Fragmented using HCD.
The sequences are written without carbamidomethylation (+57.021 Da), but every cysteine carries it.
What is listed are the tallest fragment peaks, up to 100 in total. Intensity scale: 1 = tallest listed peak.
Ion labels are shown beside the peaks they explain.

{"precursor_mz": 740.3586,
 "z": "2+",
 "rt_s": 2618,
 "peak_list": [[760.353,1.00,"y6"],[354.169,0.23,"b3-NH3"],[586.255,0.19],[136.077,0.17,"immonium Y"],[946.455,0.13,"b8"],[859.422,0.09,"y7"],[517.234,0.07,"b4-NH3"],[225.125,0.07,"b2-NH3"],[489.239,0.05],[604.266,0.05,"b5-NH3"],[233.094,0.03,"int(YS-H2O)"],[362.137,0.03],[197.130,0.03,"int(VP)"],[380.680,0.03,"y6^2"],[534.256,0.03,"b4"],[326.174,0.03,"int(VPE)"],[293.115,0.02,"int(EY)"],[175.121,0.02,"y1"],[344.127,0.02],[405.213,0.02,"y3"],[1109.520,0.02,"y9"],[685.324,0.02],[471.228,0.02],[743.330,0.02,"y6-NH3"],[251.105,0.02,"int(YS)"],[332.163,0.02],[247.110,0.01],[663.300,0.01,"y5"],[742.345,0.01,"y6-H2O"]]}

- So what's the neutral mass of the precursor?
  That works out to 1478.703 Da: (m/z − 1.00728) × 2.

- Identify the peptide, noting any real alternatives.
  QLEYSVPEETER
Match probability: 0.99
Other possibilities: n/a